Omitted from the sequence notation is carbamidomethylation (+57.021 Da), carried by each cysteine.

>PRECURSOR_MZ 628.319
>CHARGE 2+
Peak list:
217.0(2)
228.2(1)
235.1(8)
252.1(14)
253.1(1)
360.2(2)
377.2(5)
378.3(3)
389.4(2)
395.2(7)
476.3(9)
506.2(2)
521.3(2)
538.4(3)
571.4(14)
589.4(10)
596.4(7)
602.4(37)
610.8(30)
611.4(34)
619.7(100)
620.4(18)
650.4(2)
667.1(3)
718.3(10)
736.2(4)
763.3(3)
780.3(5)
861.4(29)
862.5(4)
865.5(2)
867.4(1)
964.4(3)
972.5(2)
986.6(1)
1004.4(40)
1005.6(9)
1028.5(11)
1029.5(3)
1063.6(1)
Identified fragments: parent-H2O++ (619.7) | y8 (1004.4) | y7 (861.4) | y9++ or y5-H2O (571.4) | b2 (252.1) | y5 (589.4) | y6 (718.3) | y4 (476.3) | b2-NH3 (235.1) | b3 (395.2) | b6 (780.3) | b3-H2O (377.2) | y7 isotope (862.5) | b5 (667.1) | b4 (538.4) | b6-NH3 (763.3) | b5-NH3 (650.4) | b7 (867.4)
Candidate: NHE[+14.0157]E[+14.0157]EISTLR
How sure: strong, 90%
Chemical formula: C52H86N16O20 | Calculated monoisotopic mass: 1254.6204 Da | Share of listed intensity explained: 60% | Source protein: Keratin, type I cytoskeletal 19 (KRT19, P08727) | Neutral mass: 1254.623 Da | Order not shown by the fragments: N1-H2, T8-R10

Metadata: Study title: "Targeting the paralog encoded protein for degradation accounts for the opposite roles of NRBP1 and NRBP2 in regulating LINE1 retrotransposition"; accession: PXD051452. The sample material stems from Homo sapiens. Experimental condition: strain: MCF-7; material: cells; extract: immunoprecipitate, in-gel trypsin digest. The peptides result from digestion with trypsin. Low-resolution MS/MS; allow 0.5 m/z on fragment masses.